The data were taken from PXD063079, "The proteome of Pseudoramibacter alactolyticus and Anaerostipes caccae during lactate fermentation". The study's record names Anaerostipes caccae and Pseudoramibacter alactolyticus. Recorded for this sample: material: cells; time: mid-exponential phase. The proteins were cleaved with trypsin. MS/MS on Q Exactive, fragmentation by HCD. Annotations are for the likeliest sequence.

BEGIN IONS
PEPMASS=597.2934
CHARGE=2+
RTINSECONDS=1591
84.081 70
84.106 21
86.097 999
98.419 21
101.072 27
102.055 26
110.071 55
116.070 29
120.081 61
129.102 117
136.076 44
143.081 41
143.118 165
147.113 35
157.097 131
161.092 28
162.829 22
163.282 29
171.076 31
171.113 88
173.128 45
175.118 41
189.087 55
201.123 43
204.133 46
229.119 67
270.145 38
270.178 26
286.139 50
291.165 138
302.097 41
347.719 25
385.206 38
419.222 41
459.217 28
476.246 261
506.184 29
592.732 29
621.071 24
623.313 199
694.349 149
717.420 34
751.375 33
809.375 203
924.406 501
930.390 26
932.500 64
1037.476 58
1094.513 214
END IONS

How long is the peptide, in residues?
Number of residues: 12.

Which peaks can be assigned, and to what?
y1 +K: 147.113
y2 +G: 204.133
y3 +S: 291.165
y4 +Q: 419.222
y5 +G: 476.246
y6 +F: 623.313
y7 +A: 694.349
y8 +D: 809.375
y9 +D: 924.406
y10 +I: 1037.476
y11 +G: 1094.513
b2 +VG: 157.097
b3 +I: 270.178
b4 +D: 385.206
y5-NH3: 459.217
a2: 129.102
internal GI-CO: 143.118
internal GI: 171.113
internal ID-CO: 201.123
internal ID: 229.119
internal GID: 286.139
internal DDA: 302.097
imm(K-NH3): 84.081
imm(L/I): 86.097
imm(Q): 101.072
imm(F): 120.081

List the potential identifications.
  VGIDDAFGQSGK [99%]